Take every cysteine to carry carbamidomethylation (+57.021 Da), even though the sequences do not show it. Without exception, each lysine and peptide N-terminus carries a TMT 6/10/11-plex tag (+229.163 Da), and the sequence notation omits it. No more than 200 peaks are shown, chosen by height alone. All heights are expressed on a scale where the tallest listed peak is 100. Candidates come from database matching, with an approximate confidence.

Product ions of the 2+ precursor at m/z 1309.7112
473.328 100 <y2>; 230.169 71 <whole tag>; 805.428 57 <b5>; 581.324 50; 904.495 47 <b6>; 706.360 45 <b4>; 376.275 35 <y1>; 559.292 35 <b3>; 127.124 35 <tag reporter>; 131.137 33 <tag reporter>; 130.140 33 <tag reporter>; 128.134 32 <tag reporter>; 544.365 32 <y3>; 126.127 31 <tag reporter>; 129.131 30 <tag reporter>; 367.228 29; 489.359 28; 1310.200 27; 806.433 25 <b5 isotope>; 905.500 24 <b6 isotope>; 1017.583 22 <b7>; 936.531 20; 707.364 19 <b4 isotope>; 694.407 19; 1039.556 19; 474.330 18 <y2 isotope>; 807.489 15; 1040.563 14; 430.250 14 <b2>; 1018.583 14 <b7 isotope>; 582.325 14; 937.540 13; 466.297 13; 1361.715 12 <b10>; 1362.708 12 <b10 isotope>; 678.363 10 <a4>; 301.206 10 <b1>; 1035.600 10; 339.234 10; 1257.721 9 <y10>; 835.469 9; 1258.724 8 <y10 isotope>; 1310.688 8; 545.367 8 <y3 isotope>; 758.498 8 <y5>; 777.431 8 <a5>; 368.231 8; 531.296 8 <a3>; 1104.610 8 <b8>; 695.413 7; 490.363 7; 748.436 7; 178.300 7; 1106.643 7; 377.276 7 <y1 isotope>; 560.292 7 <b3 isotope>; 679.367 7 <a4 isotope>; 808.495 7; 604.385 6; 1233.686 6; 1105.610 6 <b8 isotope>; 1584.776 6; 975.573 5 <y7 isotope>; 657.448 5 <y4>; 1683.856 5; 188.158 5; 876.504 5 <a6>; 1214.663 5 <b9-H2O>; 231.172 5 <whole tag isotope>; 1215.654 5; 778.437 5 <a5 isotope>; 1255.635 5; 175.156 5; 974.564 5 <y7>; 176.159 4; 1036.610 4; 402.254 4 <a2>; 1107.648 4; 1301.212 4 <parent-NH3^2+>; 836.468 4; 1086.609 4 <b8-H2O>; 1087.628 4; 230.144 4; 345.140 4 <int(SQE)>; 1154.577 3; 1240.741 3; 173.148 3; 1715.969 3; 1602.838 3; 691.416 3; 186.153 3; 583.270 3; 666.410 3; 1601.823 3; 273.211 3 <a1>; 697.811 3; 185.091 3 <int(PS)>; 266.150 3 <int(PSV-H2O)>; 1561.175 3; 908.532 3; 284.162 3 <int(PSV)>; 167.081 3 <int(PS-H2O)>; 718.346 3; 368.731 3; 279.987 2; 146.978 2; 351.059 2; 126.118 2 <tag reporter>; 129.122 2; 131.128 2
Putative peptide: AEEFVVLSQEPSVSETIAPK, 90%
Molecular formula: C112[13C]8H194N24[15N]2O38
Calculated monoisotopic mass: 2617.4256 Da
Explained intensity: 67%
Bonds covered: 15 of 19
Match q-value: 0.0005
Protein match: E1A-binding protein p400 (Ep400, Q8CHI8)
Position in protein: 1995-2014
Species: Mus musculus
Residues whose order the peaks leave open: Q9-E10, P11-V13, S14-E15

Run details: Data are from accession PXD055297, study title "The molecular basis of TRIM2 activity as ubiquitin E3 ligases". Organisms in this study: Homo sapiens and Mus musculus. Proteolytic enzyme: trypsin. Note that fragmentation was by HCD.